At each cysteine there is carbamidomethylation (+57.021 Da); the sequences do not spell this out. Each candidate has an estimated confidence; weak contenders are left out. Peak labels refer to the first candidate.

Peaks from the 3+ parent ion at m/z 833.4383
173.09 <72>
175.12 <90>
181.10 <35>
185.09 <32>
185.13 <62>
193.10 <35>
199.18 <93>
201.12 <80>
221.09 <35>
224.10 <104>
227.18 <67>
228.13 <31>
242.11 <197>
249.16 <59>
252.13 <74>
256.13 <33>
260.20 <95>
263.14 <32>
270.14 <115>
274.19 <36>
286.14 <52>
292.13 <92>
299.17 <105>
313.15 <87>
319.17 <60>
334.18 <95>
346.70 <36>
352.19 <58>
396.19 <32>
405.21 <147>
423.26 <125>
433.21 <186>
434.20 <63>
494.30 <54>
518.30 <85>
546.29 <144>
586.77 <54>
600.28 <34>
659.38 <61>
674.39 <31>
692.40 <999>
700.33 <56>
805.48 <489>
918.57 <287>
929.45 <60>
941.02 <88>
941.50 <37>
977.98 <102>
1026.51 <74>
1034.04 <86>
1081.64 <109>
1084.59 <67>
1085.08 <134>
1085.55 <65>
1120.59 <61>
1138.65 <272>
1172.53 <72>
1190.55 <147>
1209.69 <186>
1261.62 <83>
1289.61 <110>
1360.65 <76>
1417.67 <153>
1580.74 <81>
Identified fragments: int. TA 173.09 | int. GY-CO 193.10 | int. LL-CO 199.18 | int. GY 221.09 | int. LL 227.18 | int. VAG 228.13 | b3-H2O+ 242.11 | int. PTA-H2O 252.13 | y2+ 260.20 | int. PTA 270.14 | int. AGY 292.13 | b4-H2O+ 313.15 | int. GYL 334.18 | y6++ 346.70 | int. AGYL 405.21 | y3+ 423.26 | int. PTAY 433.21 | y4+ 494.30 | int. PTAYL 546.29 | b11-H2O++ 586.77 | b6-H2O+ 600.28 | y6-H2O+ 674.39 | y6+ 692.40 | b14-H2O++ 700.33 | y7+ 805.48 | y8+ 918.57 | y17++ 941.02 | y18++ 1034.04 | y9+ 1081.64 | y19++ 1084.59 | y19++ isotope 1085.08 | y10+ 1138.65 | b11-H2O+ 1172.53 | b11+ 1190.55 | y11+ 1209.69 | a12+ 1261.62 | b12+ 1289.61 | b13+ 1360.65 | b14+ 1417.67 | b15+ 1580.74
Rank 1: GTTATWVDRDSVAGYLLPTAYLK - confident
Mods: none
Monoisotopic mass: 2497.2853 Da
Error: +3.1 ppm
Share of listed intensity explained: 79%
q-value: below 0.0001
From protein: Phosphonate-binding protein (MXAN_5978, Q1CZR0)
Precursor neutral mass: 2497.293 Da
Order taken from the database: G1-A4, V7-S11, P18-T19, L22-K23

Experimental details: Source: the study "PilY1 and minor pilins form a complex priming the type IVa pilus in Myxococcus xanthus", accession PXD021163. Species of origin: Myxococcus xanthus DK 1622. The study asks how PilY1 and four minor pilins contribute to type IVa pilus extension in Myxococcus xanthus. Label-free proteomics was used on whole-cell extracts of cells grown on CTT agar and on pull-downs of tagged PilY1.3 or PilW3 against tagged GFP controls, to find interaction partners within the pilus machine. Conditions of this sample: strain: DK1622 derivative. The peptides come from proteins digested with trypsin. The mass spectrometer used for acquisition was Q Exactive.